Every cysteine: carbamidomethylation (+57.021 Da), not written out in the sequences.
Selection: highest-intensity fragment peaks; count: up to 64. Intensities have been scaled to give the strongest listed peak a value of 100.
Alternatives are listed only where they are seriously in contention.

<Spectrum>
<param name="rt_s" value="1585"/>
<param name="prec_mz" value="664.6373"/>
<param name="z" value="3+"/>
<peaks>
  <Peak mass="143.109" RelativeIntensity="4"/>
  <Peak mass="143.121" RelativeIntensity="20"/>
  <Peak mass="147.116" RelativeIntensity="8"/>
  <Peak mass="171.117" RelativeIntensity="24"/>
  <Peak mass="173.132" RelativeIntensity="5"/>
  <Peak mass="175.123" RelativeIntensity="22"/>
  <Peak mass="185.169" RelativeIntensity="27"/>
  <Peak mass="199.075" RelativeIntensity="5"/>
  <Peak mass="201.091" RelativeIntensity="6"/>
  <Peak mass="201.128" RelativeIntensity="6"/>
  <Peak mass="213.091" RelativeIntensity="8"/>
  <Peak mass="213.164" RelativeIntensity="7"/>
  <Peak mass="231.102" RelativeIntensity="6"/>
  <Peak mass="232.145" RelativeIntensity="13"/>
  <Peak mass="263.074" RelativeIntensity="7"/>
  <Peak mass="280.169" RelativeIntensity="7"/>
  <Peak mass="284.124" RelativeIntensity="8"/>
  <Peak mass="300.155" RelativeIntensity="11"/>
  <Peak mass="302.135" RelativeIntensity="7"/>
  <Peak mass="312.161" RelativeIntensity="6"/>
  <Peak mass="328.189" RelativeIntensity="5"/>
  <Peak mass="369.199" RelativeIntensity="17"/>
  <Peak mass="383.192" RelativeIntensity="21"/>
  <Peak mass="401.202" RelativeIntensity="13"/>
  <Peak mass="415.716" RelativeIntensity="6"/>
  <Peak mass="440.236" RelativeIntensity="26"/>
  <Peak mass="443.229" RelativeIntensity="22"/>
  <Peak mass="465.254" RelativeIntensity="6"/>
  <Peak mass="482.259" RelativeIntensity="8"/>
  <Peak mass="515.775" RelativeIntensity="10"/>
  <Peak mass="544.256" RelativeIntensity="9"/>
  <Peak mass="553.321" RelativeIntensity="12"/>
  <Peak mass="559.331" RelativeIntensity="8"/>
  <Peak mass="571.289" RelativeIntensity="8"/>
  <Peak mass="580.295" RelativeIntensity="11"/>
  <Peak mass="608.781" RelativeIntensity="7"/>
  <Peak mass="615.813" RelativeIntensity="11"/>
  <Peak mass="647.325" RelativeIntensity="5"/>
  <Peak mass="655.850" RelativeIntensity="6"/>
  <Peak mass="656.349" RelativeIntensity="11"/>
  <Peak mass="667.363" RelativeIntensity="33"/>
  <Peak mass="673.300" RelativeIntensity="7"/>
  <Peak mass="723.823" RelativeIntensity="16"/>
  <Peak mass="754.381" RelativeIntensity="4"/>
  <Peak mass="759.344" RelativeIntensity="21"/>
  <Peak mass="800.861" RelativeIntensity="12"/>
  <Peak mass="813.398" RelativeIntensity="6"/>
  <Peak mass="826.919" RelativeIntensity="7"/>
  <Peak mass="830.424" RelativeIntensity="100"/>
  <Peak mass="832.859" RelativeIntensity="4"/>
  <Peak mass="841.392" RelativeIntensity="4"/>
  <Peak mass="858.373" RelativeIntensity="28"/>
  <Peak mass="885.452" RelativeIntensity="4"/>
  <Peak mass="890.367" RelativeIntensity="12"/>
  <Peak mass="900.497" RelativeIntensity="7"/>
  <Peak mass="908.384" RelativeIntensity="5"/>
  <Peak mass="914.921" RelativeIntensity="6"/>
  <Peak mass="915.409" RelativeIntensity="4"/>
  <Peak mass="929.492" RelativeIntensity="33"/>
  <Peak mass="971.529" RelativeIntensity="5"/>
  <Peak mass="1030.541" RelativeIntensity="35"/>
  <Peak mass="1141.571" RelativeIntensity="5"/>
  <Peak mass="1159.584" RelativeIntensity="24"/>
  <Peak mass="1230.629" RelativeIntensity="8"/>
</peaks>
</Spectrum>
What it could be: {"VLDM(ox)ATEESDNPDLRDR": "very high"}
Mods: oxidation on M4
Error: -0.1 ppm
Source protein: Beta-adaptin appendage C-terminal subdomain domain-containing protein (PtAP1/2beta, B7S4C6)
Peak identities: y4 559.331, y4 2+ 280.169, y7 885.452, y7 2+ 443.229, y9 2+ 544.256, y10 2+ 608.781, y11 2+ 673.300, y12 2+ 723.823, y13 2+ 759.344, y14 2+ 832.859, y15 2+ 890.367, b3 328.189, y5-H2O 656.349, y6-NH3 754.381, y14-CH4SO 2+ 800.861, y15-CH4SO 2+ 858.373, b5-CH4SO 482.259, b8-CH4SO 841.392
Probably mixed in: VAETVYNIAHGR, 2+, precursor 665.35. Ions: b3 300.155, y3 369.199, b4 401.202, y4 440.236, y5 553.321, y6 667.363, y7 830.424, y8 929.492, y9 1030.541, y10 1159.584

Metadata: Taxon: Phaeodactylum tricornutum. Sample conditions: material: cells. Digestion: trypsin. Measured on Q Exactive Plus.